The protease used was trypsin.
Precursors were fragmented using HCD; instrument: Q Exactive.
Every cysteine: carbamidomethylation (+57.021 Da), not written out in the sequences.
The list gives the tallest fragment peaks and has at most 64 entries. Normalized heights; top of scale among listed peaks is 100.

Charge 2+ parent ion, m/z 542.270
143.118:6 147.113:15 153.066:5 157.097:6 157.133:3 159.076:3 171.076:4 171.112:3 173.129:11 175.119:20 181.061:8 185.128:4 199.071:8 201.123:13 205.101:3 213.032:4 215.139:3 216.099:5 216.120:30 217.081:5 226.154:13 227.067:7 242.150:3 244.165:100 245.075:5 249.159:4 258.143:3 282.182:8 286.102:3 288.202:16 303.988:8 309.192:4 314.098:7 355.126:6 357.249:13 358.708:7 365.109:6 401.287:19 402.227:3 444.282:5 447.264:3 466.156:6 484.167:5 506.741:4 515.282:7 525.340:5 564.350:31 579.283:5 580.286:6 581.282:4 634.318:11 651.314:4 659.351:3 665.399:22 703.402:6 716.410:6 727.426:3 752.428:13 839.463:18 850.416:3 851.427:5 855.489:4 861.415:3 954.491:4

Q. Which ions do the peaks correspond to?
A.
175.119,y1 +R
288.202,y2 +L
401.287,y3 +L
564.350,y4 +Y
665.399,y5 +T
752.428,y6 +S
839.463,y7 +S
954.491,y8 +D
245.075,b2 +ED
227.067,b2-H2O
314.098,b3-H2O
217.081,a2

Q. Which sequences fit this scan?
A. EDSSTYLLR (confidence 0.99)

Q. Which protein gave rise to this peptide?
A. CD48 molecule (CD48, Q2KHZ6), residues 99 to 107.

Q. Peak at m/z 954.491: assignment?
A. That's y8 at m/z 954.491, in other words the last 8 residues (DSSTYLLR), charge 1+.

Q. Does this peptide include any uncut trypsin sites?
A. None were missed.